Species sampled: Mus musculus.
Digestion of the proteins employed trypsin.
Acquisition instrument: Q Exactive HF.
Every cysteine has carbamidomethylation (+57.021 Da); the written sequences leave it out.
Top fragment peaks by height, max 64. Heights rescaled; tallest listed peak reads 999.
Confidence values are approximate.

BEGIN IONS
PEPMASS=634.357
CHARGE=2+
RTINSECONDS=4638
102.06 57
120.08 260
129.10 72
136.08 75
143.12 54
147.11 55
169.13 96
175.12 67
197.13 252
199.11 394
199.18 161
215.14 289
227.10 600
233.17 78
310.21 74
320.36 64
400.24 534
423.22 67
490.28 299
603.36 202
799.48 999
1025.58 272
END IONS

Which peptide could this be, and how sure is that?
ELPEPVIPFAR, 99%

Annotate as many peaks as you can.
mz,ion
102.06,a1
120.08,imm(F)
169.13,PV-CO internal
175.12,y1
197.13,PV internal
199.11,PE-CO internal
215.14,a2
227.10,PE internal
310.21,PVI internal
400.24,y7(2+)
423.22,PEPV internal
490.28,y4
603.36,y5
799.48,y7
1025.58,y9

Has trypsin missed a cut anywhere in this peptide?
None present.